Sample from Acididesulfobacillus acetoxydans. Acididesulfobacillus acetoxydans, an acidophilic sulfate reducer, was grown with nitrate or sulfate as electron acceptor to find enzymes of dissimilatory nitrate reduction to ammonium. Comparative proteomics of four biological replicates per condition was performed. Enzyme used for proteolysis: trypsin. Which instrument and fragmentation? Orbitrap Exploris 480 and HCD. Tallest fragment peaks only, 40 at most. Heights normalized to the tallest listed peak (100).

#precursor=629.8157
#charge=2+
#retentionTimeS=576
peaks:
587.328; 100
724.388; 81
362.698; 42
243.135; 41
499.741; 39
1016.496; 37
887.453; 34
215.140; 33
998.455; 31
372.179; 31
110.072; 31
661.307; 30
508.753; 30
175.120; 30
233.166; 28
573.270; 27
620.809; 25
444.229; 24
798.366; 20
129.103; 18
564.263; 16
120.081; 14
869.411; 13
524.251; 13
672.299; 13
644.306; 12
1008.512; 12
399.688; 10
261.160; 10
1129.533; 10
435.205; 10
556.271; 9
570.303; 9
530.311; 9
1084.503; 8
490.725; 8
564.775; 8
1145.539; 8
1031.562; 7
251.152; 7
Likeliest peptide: LEEYHGNLQR
Est. probability: 0.99
Other contenders: -
PTMs: none
Molecular formula: C54H83N17O18
Cleavages seen: 7 of 9
Source protein: ATP-dependent protease subunit HslV (hslV, A0A8S0W4P7)
Position in protein: 69-78
Organism: Acididesulfobacillus acetoxydans
Residues whose order the peaks leave open: N7-Q9
Fragment ions:
m/z 175.120: y1
m/z 530.311: y4
m/z 587.328: y5
m/z 724.388: y6
m/z 362.698: y6^2+
m/z 887.453: y7
m/z 444.229: y7^2+
m/z 1016.496: y8
m/z 508.753: y8^2+
m/z 1145.539: y9
m/z 573.270: y9^2+
m/z 243.135: b2
m/z 372.179: b3
m/z 672.299: b5
m/z 1084.503: b9
m/z 570.303: y5-NH3
m/z 564.263: y9-H2O^2+
m/z 215.140: a2
m/z 644.306: a5
m/z 620.809: precursor-H2O^2+
m/z 110.072: imm. H
Likely interfering peptide: FIEAHHSFDR, charge 2, m/z 629.81; its peaks: b2 261.160, y4 524.251, y5 661.307, y6 798.366, y7 869.411, y8 998.455